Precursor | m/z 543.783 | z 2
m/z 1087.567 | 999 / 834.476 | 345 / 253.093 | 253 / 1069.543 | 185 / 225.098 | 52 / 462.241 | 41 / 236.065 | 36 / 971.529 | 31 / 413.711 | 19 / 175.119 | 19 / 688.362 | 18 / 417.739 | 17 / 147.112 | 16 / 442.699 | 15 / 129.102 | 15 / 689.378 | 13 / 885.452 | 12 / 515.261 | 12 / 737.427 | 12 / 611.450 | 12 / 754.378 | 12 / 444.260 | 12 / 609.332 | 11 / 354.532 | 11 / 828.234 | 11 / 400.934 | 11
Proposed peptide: DHPKFESVK [confident, 99%]
Modifications: none
Monoisotopic mass: 1085.5506 Da
Explained intensity: 35%
Cleavages seen: 4 of 8
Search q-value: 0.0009
Observed mass: 1085.551 Da
Order not fixed by the main ion series: K4-V8
Fragment matches: 129.102 (y1-H2O); 147.112 (y1); 225.098 (a2); 253.093 (b2); 417.739 (y7²⁺); 688.362 (internal PKFESV); 737.427 (y6); 834.476 (y7); 971.529 (y8)

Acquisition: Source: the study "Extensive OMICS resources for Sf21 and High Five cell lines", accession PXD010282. The study's record names Spodoptera frugiperda and Trichoplusia ni. Conditions of this sample: strain: High Five; material: cells; extract: tryptic peptides, high pH reversed-phase prefractionated; method: MaxQuant Andromeda peak list, HCD FTMS. Proteins were cut into peptides with trypsin. The peak lists were processed by MaxQuant, which moves fragments of known charge to their 1+ m/z.